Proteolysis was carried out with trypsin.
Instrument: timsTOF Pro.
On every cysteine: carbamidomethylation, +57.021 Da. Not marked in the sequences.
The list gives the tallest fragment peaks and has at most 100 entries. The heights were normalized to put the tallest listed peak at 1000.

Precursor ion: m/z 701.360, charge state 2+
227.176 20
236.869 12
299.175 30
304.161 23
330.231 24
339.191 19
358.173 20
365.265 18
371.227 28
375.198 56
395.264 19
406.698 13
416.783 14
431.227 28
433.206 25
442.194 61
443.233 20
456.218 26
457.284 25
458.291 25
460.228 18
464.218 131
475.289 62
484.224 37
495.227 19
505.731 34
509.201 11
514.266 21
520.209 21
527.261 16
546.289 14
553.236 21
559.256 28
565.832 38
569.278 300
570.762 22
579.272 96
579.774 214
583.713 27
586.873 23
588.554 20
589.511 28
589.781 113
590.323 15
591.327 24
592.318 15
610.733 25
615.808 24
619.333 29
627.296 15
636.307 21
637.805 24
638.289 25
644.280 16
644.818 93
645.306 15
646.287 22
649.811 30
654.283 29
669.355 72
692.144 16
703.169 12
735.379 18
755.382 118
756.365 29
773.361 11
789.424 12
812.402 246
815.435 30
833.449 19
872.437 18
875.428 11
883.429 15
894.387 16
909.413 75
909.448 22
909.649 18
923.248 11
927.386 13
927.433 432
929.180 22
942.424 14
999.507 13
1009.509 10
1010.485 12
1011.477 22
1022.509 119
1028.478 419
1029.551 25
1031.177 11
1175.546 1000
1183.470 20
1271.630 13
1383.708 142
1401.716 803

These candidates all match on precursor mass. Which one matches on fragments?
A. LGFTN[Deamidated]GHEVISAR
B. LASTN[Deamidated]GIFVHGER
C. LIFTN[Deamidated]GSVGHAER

C

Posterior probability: 0.99
Assignments:
b2	227.176
y2	304.161
y3-NH3	358.173
y3	375.198
y8^2	406.698
b4-H2O	457.284
y9^2	464.218
b4	475.289
y4-NH3	495.227
y10-H2O^2	505.731
b10^2	514.266
y5	569.278
y11-H2O^2	579.272
b5	590.323
y12-NH3^2	636.307
y12^2	644.818
y7	755.382
y8	812.402
b8-H2O	815.435
b8	833.449
b9-H2O	872.437
y9-H2O	909.413
y9	927.433
b10-H2O	1009.509
b10-NH3	1010.485
y10	1028.478
y11	1175.546
prec	1401.716